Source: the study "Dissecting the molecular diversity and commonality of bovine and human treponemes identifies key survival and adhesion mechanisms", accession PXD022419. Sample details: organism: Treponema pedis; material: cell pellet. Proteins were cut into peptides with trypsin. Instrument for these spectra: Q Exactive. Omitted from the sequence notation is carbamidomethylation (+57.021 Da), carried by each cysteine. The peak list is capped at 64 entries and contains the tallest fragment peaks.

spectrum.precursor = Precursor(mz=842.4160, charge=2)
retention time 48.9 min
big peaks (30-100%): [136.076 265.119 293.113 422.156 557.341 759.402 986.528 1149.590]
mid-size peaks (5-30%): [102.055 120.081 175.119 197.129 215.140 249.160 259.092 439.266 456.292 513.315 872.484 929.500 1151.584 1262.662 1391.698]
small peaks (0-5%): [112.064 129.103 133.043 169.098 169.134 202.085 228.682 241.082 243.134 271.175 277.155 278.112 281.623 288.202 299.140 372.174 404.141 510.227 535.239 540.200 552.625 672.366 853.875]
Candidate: YEEIYGGISDTPALR, probability 99%
Chemical formula: C75H114N18O26
Monoisotopic mass: 1682.8152 Da
Matched intensity: 91%
Bond coverage: 12 of 14
Protein match: ATPase AAA (TPE_1389, S6A8I4)
Position in protein: 117-131
Precursor neutral mass: 1682.817 Da
Marked peaks:
293.113 b2
1149.590 y11
986.528 y10
136.076 Imm-Y
557.341 y5
422.156 b3
265.119 a2
759.402 y7
175.119 y1
456.292 y4
929.500 y9
259.092 int. EE
215.140 int. EI-CO
1262.662 y12
439.266 y4-NH3
102.055 Imm-E
872.484 y8
249.160 int. IY-CO
672.366 y6
271.175 y2-NH3
372.174 int. EEI
278.112 int. YGG
535.239 b4
243.134 int. EI
404.141 b3-H2O
241.082 int. EE-H2O
288.202 y2
169.098 int. PA
277.155 int. IY